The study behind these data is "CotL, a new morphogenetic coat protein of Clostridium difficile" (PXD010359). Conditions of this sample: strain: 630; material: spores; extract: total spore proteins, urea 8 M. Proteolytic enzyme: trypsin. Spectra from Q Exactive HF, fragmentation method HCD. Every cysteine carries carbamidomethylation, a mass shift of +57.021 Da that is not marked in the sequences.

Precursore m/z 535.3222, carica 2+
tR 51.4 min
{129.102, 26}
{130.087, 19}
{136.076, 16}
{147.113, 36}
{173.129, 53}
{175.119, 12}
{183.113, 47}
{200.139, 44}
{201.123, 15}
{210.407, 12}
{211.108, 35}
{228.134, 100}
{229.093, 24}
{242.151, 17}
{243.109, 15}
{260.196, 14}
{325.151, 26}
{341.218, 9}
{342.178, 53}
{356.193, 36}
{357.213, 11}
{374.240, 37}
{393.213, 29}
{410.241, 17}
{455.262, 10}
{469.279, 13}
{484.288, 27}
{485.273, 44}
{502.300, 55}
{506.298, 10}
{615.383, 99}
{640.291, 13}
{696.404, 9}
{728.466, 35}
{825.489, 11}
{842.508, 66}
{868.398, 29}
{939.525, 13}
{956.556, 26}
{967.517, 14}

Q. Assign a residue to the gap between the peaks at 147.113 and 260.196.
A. Gap of 113.083 observed, consistent with residue mass 113.084 for leucine or isoleucine (L/I).

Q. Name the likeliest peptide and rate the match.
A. LNNLIQNIK
Reliability: 99%
Also possible: none

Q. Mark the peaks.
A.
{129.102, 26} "y1-H2O"
{130.087, 19} "y1-NH3"
{136.076, 16} "unassigned"
{147.113, 36} "y1"
{173.129, 53} "unassigned"
{175.119, 12} "unassigned"
{183.113, 47} "unassigned"
{200.139, 44} "a2"
{201.123, 15} "unassigned"
{210.407, 12} "unassigned"
{211.108, 35} "b2-NH3"
{228.134, 100} "b2"
{229.093, 24} "internal-NN"
{242.151, 17} "internal-IQ"
{243.109, 15} "internal-QN"
{260.196, 14} "y2"
{325.151, 26} "b3-NH3"
{341.218, 9} "internal-NLI"
{342.178, 53} "b3"
{356.193, 36} "internal-IQN"
{357.213, 11} "y3-NH3"
{374.240, 37} "y3"
{393.213, 29} "unassigned"
{410.241, 17} "unassigned"
{455.262, 10} "b4"
{469.279, 13} "internal-NLIQ"
{484.288, 27} "y4-H2O"
{485.273, 44} "y4-NH3"
{502.300, 55} "y4"
{506.298, 10} "unassigned"
{615.383, 99} "y5"
{640.291, 13} "unassigned"
{696.404, 9} "b6"
{728.466, 35} "y6"
{825.489, 11} "y7-NH3"
{842.508, 66} "y7"
{868.398, 29} "unassigned"
{939.525, 13} "y8-NH3"
{956.556, 26} "y8"
{967.517, 14} "unassigned"